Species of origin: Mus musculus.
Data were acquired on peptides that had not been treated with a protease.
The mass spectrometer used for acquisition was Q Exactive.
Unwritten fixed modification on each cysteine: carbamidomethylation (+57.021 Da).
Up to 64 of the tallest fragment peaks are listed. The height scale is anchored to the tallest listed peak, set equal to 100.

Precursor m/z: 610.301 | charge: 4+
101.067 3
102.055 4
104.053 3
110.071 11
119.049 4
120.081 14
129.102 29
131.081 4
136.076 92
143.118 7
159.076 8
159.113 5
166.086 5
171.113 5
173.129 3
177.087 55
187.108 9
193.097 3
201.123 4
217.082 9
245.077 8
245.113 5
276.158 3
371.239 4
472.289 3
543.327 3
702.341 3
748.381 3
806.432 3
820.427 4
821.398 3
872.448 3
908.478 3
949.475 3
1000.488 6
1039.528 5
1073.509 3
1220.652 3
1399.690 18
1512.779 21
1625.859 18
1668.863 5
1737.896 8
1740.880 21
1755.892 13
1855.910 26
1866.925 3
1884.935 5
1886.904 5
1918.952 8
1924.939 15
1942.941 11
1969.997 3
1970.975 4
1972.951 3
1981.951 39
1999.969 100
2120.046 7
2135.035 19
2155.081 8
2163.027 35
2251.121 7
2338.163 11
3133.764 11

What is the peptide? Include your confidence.
DESGKGKGIAGRQDILDDSGYVSA
Probability correct: 0.99
Close rivals: none in contention

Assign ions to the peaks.
- y2+, 177.087
- y3+, 276.158
- b2+, 245.077
- b7+, 702.341
- b9+, 872.448
- b14+, 1399.690
- b15+, 1512.779
- b16+, 1625.859
- b17+, 1740.880
- b18+, 1855.910
- b19+, 1942.941
- b20+, 1999.969
- b21+, 2163.027
- y2-H2O+, 159.076
- b15-NH3++, 748.381
- b19-H2O+, 1924.939
- b20-H2O+, 1981.951
- b21-NH3++, 1073.509
- a2+, 217.082
- a21+, 2135.035
- int GI-CO, 143.118
- int VS-CO, 159.113
- int GI, 171.113
- int VS, 187.108
- int GKGK, 371.239
- imm. E, 102.055
- imm. Y, 136.076

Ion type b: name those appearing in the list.
b2, b7, b9, b14, b15, b16, b17, b18, b19, b20 and b21.

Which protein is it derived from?
Tubulin polymerization-promoting protein family member 3 (Tppp3, Q9CRB6), residues 140 to 163.

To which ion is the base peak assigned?
The ion b20+ accounts for m/z 1999.969: the first 20 residues (DESGKGKGIAGRQDILDDSG), charge 1+.